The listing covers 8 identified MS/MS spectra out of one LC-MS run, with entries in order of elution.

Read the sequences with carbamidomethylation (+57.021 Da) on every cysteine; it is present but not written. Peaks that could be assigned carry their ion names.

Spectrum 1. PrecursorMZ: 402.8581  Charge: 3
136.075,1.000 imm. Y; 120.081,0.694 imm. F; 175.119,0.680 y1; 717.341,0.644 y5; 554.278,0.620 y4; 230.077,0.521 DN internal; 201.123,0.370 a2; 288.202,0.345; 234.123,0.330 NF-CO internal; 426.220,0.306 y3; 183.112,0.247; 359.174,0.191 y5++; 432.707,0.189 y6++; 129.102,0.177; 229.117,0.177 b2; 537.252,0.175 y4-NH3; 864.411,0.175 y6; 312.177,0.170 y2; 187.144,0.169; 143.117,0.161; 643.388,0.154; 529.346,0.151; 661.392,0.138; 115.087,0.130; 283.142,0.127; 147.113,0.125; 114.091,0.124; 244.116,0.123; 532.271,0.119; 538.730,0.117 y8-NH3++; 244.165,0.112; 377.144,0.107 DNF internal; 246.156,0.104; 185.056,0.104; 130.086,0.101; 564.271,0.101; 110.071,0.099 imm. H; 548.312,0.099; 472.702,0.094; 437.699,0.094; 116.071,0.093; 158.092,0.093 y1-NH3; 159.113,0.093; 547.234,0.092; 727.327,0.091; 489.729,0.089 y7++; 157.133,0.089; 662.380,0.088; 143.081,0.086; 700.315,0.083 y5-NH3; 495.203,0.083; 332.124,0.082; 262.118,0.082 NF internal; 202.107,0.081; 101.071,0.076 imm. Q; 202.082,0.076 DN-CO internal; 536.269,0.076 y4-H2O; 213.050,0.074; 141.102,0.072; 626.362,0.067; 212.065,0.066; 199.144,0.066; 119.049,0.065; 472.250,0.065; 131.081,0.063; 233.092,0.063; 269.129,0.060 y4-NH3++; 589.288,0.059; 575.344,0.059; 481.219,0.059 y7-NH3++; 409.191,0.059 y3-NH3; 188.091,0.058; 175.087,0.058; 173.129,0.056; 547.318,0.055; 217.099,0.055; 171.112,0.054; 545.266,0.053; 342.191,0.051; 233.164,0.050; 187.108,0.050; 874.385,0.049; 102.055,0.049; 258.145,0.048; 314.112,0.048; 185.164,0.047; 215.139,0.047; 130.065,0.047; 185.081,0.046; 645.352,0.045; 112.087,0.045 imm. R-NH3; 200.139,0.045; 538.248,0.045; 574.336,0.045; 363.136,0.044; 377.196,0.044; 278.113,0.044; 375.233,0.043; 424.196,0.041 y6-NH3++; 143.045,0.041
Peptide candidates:
  LDNFYQNHR (confidence 99%)
Elemental formula: C53H75N17O16
Theoretical neutral mass: 1205.5578 Da
Taxon: Dictyostelium discoideum

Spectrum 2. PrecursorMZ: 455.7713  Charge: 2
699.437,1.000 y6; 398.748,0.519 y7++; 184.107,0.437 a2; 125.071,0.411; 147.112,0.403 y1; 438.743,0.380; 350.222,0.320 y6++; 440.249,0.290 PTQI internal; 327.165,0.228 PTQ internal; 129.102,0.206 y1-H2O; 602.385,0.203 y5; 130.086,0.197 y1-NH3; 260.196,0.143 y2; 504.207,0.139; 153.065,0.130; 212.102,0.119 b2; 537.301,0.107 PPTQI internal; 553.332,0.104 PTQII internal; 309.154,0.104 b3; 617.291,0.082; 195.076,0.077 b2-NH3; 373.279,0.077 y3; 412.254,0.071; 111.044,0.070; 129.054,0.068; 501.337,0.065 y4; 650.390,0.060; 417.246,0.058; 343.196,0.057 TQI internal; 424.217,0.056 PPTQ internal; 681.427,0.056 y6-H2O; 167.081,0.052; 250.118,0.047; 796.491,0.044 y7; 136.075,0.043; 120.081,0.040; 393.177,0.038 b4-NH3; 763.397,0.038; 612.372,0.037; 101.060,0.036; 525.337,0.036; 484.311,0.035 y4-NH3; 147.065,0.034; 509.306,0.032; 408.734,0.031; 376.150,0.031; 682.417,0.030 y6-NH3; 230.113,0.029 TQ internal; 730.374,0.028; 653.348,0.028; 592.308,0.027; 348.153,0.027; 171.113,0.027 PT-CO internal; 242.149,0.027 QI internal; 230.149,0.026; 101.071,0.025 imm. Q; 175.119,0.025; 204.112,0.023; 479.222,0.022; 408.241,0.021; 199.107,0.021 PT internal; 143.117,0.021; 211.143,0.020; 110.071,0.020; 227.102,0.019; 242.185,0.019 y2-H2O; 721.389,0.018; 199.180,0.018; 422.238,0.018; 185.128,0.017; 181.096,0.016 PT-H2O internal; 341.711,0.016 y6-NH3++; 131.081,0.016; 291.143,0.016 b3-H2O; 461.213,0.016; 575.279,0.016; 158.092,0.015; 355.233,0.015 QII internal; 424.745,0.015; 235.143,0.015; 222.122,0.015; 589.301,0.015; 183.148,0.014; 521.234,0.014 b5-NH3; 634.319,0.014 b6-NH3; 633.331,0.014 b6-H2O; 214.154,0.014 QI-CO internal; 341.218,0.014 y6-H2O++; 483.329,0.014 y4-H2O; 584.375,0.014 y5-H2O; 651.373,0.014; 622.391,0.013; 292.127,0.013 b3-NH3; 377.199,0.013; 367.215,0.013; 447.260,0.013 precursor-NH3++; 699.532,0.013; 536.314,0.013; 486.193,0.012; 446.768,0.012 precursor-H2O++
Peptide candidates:
  NPPTQIIK (confidence 99%)
Elemental formula: C41H71N11O12
Theoretical neutral mass: 909.5284 Da
Taxon: Dictyostelium discoideum

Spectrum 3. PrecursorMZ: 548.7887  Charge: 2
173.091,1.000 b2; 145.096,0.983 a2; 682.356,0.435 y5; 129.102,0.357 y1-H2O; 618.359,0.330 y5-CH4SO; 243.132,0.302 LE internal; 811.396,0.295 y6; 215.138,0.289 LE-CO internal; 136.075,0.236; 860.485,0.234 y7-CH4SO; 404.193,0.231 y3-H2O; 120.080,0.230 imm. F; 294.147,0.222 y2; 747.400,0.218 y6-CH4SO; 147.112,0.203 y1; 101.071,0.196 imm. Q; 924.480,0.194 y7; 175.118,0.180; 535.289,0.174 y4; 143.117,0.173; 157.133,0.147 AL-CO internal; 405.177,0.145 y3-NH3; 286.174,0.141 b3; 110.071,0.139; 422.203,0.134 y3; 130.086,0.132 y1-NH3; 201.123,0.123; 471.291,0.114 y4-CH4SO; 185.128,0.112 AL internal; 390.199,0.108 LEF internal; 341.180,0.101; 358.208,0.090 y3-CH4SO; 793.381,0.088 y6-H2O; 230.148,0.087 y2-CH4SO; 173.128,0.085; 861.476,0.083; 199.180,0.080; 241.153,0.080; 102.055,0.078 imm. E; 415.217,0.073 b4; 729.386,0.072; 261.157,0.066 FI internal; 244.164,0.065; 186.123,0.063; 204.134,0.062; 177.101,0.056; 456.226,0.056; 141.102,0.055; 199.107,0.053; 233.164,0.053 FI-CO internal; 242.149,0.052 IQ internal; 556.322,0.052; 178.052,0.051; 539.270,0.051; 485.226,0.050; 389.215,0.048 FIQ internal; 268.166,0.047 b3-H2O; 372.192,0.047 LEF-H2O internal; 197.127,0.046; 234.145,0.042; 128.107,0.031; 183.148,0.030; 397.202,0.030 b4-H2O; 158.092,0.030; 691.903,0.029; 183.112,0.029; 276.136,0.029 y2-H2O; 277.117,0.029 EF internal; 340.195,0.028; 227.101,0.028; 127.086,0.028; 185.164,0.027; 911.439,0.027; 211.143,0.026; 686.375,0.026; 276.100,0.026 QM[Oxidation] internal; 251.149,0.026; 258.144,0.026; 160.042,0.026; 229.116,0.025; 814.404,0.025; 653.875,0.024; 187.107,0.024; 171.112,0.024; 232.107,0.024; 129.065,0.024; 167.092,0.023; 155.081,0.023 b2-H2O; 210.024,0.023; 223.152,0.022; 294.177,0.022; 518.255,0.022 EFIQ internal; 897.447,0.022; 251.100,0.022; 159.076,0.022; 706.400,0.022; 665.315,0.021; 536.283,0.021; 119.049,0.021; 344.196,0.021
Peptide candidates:
  TALEFIQM[Oxidation]K (confidence 99%)
Elemental formula: C49H81N11O15S
Theoretical neutral mass: 1095.5634 Da
Taxon: Dictyostelium discoideum

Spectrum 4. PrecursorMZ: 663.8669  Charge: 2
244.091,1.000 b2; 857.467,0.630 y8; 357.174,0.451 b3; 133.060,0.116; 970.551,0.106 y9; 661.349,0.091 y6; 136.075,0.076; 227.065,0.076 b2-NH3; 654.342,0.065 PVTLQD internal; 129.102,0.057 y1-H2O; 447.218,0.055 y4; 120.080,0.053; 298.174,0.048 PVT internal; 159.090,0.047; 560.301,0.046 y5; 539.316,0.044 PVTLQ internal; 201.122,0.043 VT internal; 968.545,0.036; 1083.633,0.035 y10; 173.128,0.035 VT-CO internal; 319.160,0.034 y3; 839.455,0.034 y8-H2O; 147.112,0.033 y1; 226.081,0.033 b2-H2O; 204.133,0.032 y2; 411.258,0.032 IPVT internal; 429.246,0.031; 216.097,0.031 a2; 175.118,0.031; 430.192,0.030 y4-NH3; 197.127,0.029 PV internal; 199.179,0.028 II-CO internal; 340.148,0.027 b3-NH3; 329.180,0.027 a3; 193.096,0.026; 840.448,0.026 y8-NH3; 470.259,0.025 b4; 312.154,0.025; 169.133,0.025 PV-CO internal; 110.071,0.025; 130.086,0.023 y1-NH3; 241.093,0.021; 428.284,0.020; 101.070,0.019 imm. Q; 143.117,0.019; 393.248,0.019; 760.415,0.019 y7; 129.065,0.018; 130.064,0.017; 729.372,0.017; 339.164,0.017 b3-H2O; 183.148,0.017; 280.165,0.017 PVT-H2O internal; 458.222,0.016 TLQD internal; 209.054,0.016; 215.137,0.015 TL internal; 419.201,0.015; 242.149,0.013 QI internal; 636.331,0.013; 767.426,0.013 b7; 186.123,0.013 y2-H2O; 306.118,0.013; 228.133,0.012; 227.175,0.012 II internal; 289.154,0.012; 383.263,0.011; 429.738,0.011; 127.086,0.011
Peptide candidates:
  DQIIPVTLQDGK (confidence 99%)
Elemental formula: C58H99N15O20
Theoretical neutral mass: 1325.7191 Da
Taxon: Dictyostelium discoideum

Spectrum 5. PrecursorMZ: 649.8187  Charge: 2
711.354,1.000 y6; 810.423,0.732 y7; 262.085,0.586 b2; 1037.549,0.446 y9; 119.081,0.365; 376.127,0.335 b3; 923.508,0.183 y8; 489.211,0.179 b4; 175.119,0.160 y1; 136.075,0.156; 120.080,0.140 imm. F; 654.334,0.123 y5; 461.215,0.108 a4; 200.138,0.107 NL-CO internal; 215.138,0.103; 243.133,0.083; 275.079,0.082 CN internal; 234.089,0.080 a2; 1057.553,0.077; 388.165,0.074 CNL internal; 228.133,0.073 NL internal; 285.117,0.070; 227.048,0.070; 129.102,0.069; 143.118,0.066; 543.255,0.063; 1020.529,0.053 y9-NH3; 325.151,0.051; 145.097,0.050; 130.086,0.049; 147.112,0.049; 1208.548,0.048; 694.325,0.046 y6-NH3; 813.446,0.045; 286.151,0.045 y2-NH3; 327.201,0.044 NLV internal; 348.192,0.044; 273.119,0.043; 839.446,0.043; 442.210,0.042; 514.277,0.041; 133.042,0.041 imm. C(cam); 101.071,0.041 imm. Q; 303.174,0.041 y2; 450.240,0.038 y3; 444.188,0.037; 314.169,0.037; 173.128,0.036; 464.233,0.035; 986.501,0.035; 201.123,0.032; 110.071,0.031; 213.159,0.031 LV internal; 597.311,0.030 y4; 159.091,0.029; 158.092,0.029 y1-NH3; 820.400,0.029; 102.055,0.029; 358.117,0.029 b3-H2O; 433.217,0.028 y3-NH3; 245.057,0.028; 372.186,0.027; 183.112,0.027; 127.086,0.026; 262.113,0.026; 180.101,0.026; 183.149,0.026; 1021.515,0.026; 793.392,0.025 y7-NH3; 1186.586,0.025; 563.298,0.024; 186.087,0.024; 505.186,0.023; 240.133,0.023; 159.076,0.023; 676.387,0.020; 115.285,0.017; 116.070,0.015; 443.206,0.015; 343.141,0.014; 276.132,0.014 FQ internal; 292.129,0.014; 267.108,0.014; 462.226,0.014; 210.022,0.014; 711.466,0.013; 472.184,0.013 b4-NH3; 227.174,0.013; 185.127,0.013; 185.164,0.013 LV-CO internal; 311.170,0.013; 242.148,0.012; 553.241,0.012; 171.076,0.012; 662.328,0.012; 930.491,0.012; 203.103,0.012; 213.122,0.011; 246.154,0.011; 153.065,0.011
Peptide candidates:
  TCNLVGGFFQR (confidence 99%)
Elemental formula: C57H87N17O16S
Theoretical neutral mass: 1297.6237 Da
Taxon: Dictyostelium discoideum

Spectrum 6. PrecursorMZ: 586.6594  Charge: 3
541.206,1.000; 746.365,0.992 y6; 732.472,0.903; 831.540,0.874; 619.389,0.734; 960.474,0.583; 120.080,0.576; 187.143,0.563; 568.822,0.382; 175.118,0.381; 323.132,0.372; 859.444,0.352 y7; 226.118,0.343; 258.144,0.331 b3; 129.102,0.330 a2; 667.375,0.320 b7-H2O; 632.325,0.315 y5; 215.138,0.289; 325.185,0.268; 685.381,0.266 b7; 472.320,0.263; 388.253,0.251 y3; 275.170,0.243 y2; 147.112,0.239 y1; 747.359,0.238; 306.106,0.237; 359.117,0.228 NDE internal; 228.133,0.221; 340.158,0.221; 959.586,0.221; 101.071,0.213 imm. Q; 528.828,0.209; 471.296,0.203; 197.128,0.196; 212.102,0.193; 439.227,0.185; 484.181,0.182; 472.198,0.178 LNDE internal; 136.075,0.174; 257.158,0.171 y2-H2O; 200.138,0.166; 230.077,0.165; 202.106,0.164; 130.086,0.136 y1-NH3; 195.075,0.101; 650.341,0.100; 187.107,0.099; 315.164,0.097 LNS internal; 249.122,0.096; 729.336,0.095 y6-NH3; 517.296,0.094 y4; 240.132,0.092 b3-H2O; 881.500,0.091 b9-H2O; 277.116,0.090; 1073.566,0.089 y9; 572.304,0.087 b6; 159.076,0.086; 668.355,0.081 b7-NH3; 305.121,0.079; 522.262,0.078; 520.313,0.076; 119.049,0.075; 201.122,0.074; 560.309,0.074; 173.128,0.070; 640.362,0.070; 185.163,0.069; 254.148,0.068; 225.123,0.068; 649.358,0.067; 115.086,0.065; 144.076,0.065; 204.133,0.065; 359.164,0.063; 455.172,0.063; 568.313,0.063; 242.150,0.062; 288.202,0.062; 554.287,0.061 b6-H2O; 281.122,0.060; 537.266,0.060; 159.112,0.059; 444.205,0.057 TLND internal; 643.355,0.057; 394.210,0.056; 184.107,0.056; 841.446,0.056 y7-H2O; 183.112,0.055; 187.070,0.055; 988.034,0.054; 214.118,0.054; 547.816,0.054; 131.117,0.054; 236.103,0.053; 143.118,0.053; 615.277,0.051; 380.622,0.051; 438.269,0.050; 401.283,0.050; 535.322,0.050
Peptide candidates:
  VGTLNSLITLNDELQK (confidence 99%)
Elemental formula: C76H132N20O27
Theoretical neutral mass: 1756.9571 Da
Taxon: Dictyostelium discoideum

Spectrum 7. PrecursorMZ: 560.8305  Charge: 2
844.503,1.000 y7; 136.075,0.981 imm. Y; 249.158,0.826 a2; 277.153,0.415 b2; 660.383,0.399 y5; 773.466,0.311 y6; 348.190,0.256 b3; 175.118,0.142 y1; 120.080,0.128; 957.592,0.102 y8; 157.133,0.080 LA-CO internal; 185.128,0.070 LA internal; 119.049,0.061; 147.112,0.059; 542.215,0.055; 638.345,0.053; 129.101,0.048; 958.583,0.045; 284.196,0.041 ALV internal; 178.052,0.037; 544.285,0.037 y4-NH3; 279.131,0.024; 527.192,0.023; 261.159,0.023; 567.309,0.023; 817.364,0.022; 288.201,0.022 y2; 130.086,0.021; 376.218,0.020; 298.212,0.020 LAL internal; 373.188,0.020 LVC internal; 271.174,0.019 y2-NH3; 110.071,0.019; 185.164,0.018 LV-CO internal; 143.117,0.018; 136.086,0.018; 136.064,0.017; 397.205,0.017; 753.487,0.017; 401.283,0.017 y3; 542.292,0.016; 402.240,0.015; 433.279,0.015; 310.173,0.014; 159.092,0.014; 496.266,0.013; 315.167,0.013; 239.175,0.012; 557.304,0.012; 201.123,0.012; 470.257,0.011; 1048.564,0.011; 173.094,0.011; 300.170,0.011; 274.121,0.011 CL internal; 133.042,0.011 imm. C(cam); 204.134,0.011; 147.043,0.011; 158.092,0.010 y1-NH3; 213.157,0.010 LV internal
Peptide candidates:
  YLALVCLLR (confidence 99%)
Elemental formula: C52H89N13O12S
Theoretical neutral mass: 1119.6474 Da
Taxon: Dictyostelium discoideum

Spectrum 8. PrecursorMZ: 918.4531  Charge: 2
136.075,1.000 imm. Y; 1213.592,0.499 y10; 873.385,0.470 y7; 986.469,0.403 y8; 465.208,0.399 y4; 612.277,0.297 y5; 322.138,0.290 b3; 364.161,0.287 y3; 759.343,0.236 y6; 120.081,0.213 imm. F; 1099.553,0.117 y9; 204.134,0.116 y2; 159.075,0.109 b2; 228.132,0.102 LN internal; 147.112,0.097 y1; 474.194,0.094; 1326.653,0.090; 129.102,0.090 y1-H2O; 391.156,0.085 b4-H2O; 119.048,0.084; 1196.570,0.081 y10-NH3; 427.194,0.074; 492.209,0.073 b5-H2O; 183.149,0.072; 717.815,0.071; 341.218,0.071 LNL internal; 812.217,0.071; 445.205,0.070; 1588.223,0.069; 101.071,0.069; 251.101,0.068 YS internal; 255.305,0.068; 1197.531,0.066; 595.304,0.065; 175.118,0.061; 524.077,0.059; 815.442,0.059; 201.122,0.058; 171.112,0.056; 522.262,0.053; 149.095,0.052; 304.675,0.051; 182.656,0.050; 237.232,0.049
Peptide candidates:
  TGYSTLNLINFFTCGK (confidence 99%)
Elemental formula: C83H126N20O25S
Theoretical neutral mass: 1834.8924 Da
Taxon: Dictyostelium discoideum

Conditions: Organisms in this study: Dictyostelium discoideum and Salmonella enterica subsp. enterica serovar Typhimurium str. 14028S. Experimental condition: fraction: gel slice 6. Digestion was done with trypsin. Acquisition details: instrument Q Exactive, fragmentation HCD.